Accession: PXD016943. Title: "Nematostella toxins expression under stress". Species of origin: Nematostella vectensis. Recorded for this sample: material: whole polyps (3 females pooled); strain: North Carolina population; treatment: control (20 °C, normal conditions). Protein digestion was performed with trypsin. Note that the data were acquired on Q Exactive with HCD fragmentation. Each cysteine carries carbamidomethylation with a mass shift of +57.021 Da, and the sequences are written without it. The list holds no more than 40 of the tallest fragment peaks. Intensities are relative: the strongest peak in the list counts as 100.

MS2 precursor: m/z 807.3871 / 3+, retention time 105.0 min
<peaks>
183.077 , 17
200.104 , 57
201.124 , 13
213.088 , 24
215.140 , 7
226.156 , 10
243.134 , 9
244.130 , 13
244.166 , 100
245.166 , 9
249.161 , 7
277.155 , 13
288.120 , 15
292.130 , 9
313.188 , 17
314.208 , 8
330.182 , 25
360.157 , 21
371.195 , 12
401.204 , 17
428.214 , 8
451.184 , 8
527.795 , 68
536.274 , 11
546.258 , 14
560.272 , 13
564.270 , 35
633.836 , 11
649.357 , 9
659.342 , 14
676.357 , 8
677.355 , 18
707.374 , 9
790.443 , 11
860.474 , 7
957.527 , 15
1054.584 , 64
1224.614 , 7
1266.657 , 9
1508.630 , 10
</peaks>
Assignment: AQLEQVWEESDGLDAKDFDPK [toss-up]
Precursor neutral mass: 2419.139 Da
Fragment matches:
ion	m/z
y2	244.166
b2	200.104
int FDP	360.157
b2-NH3	183.077
b3	313.188
int QLE	371.195
y2-H2O	226.156